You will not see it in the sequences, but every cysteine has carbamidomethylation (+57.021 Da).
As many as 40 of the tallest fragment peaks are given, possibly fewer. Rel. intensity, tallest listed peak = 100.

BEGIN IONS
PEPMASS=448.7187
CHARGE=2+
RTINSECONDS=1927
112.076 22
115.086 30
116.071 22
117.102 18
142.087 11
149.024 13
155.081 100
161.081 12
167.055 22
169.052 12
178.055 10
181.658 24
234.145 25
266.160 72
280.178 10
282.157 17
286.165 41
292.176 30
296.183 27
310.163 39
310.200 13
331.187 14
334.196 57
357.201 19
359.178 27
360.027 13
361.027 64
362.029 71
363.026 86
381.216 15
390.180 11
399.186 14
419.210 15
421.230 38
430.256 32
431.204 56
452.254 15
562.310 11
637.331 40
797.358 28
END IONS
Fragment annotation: 637.33 -> y7; 310.16 -> y7-H2O²⁺; 797.36 -> y8; 234.15 -> y2; 381.22 -> y3; 452.25 -> y4; 399.19 -> y8²⁺; 390.18 -> y8-H2O²⁺
Interpretation: VCGGAAFSK (99%)
PTMs: only the fixed ones; Mass error: +0.7 ppm; Bonds covered: 5 of 8; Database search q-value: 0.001; Organism: Mycobacterium tuberculosis; Observed mass: 895.423 Da

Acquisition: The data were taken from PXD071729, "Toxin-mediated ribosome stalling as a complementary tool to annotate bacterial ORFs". Organism: Mycobacterium tuberculosis H37Rv. Proteolysis was carried out with trypsin. Acquisition was done on Orbitrap Eclipse.